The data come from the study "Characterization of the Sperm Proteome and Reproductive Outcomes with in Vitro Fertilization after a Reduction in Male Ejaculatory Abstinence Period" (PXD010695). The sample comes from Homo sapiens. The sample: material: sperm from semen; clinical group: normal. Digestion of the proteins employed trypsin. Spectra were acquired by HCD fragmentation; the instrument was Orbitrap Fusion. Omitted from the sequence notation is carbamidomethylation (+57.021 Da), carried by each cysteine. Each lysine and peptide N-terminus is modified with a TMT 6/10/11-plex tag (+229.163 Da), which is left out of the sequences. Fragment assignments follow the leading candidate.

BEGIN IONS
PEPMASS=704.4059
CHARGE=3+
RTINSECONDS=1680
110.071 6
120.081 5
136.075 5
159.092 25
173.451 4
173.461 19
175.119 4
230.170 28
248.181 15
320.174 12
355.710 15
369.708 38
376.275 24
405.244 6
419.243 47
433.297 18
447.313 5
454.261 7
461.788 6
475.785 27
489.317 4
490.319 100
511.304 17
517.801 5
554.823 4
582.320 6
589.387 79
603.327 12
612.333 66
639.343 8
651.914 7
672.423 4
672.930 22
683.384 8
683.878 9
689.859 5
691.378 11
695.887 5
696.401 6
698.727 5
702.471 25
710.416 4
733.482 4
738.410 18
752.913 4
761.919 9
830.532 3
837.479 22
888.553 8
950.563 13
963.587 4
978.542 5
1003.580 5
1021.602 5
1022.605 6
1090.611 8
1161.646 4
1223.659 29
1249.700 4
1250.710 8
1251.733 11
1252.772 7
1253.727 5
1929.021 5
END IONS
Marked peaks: 376.275 (y(1) +K); 433.297 (y(2) +G); 490.319 (y(3) +G); 589.387 (y(4) +V); 702.471 (y(5) +L); 888.553 (y(6) +W); 1003.580 (y(7) +D); 1090.611 (y(8) +S); 1161.646 (y(9) +A); 454.261 (b(2) +SH); 582.320 (b(3) +Q); 639.343 (b(4) +G); 320.174 (b(4) 2+); 738.410 (b(5) +V); 369.708 (b(5) 2+); 837.479 (b(6) +V); 419.243 (b(6) 2+); 950.563 (b(7) +I); 475.785 (b(7) 2+); 1021.602 (b(8) +A); 511.304 (b(8) 2+); 554.823 (b(9) 2+ +S); 1223.659 (b(10) +D); 612.333 (b(10) 2+); 761.919 (b(12) 2+ +WL); 603.327 (b(10)-H2O 2+); 752.913 (b(12)-H2O 2+); 710.416 (a(5)); 698.727 (p-NH3 3+); 110.071 (H immonium); 159.092 (W immonium); 230.170 (whole tag); 1022.605 (b(8) M+1)
Best candidate: SHQGVVIASDWLVGGK, 99%
Calculated monoisotopic mass: 2110.1941 Da
Backbone bonds with an ion: 14 of 15
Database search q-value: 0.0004
Neutral mass: 2110.196 Da